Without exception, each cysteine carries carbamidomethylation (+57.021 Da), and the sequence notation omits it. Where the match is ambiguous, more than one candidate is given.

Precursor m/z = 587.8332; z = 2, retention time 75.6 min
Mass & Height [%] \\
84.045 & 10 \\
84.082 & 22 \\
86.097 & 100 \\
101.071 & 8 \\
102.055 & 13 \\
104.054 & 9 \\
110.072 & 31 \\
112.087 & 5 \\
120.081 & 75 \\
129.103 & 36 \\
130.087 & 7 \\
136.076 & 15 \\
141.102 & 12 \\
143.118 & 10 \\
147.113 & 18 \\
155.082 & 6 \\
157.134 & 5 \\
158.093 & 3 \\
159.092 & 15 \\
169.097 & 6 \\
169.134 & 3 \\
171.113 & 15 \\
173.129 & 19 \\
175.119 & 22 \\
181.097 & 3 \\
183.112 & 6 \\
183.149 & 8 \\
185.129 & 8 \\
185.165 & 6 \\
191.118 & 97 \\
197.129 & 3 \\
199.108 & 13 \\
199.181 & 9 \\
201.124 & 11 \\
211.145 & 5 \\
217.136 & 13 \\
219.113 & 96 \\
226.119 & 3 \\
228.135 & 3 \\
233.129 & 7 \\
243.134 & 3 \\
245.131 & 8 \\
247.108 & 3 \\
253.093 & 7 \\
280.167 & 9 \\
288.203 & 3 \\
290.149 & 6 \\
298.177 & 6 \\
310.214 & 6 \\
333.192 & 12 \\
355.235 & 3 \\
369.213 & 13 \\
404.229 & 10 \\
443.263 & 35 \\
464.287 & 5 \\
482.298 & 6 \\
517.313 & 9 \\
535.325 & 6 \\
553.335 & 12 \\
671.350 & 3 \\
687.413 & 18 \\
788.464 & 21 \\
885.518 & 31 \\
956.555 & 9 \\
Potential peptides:
1. AFAPTVALAWK [99%]
Modifications: none; Molecular formula: C58H87N13O13; Calculated mass: 1173.6546 Da; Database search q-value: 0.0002; From protein: Spermatogenesis-associated protein 20-like TRX domain-containing protein (MXAN_5954, Q1CZT2); Protein's organism: Myxococcus xanthus; Order taken from the database: A1-F2, V6-A7
Peak labels: {"imm K-17": 84.082, "imm L/I": 86.097, "imm F": 120.081, "y1-18": 129.103, "y1-17": 130.087, "int AP-28": 141.102, "int VA-28": 143.118, "y1": 147.113, "int AL-28": 157.134, "imm W": 159.092, "int AP": 169.097, "int VA": 171.113, "int TV-28": 173.129, "int PT-18": 181.097, "int TV-18": 183.112, "int AL": 185.129, "a2": 191.118, "int PT": 199.108, "int TV": 201.124, "b2": 219.113, "int PTV-18": 280.167, "b3": 290.149, "int PTV": 298.177, "y2": 333.192, "int VALA": 355.235, "int APTV": 369.213, "y3": 404.229, "y8^2": 443.263, "int PTVAL": 482.298, "y4": 517.313, "int PTVALA": 553.335, "y6": 687.413, "y7": 788.464, "y8": 885.518, "y9": 956.555}

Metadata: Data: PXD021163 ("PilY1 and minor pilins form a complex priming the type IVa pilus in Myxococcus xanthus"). This one is from Myxococcus xanthus DK 1622. Conditions of this sample: strain: DK1622 derivative. Digestion protease: trypsin. Note that the instrument was Q Exactive.